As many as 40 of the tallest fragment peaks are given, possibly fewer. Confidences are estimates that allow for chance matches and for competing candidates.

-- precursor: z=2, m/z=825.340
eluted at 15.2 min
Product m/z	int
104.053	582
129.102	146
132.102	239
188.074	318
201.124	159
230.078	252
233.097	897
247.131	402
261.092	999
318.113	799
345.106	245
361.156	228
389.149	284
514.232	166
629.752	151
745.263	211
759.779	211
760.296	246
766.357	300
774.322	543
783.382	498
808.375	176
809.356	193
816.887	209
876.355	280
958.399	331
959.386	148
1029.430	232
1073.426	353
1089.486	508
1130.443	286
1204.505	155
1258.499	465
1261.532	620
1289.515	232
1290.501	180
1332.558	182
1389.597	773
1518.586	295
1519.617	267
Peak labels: 104.053 is immonium M, 132.102 is y1+, 230.078 is int GDG, 233.097 is a2+, 247.131 is y2+, 261.092 is b2+, 318.113 is b3+, 345.106 is int DGGD, 361.156 is a4+, 389.149 is b4+, 759.779 is b16++, 774.322 is b8+, 876.355 is y9+, 958.399 is b10+, 1073.426 is b11+, 1089.486 is y11+, 1204.505 is y12+, 1261.532 is y13+, 1289.515 is b13+, 1332.558 is y14+, 1389.597 is y15+, 1518.586 is b16+
Peptide call: MEGAGDGRPSDTDGGDI (very strong, 99%)
Molecular formula: C63H100N20O30S | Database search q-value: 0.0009 | Protein match: Phosphoenolpyruvate synthase (DVU_3237, Q725J3) | Protein positions: 757-773 | Observed mass: 1648.665 Da | Order not shown by the fragments: M1-E2, G7-R8, P9-S10, T12-D13

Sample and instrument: The study's record names Nitratidesulfovibrio vulgaris str. Hildenborough and Methanococcus maripaludis S2. Sample conditions: material: whole cells; medium: CCMA medium, anaerobic, 37 °C; time: stationary phase. The digest was prepared with trypsin. Fragmentation: HCD; instrument: Orbitrap Exploris 480.